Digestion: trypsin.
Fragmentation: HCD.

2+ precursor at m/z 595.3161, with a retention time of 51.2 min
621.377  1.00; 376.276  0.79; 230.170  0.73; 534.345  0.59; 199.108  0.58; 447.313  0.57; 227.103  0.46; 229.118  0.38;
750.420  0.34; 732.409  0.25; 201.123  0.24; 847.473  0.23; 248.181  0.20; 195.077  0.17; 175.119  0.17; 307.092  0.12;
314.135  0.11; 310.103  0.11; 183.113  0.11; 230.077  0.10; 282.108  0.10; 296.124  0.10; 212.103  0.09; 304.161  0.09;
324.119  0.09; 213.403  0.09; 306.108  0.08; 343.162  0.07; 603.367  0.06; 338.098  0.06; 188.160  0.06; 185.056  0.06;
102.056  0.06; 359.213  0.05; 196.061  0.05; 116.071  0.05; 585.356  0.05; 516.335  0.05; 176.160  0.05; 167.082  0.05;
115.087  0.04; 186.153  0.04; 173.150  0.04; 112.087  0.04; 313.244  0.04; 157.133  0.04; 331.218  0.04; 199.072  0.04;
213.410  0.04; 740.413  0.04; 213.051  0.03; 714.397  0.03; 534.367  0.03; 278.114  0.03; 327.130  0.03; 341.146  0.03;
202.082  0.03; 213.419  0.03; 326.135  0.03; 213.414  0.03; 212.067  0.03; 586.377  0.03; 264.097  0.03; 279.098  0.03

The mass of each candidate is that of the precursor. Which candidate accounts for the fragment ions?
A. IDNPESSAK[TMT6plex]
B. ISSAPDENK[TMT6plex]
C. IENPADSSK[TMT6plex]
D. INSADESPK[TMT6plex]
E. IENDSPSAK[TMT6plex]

A

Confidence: 99%
Peak assignments:
| m/z | ion |
|---|---|
| 102.056 | imm(E) |
| 199.108 | internal-PE-CO |
| 201.123 | a2 |
| 202.082 | internal-DN-CO |
| 212.103 | internal-NP |
| 227.103 | internal-PE |
| 229.118 | b2 |
| 230.077 | internal-DN |
| 230.170 | intact tag |
| 296.124 | internal-PES-H2O |
| 314.135 | internal-PES |
| 326.135 | b3-NH3 |
| 327.130 | internal-DNP |
| 341.146 | internal-NPE |
| 343.162 | b3 |
| 376.276 | y1 |
| 447.313 | y2 |
| 516.335 | y3-H2O |
| 534.345 | y3 |
| 603.367 | y4-H2O |
| 621.377 | y4 |
| 732.409 | y5-H2O |
| 750.420 | y5 |
| 847.473 | y6 |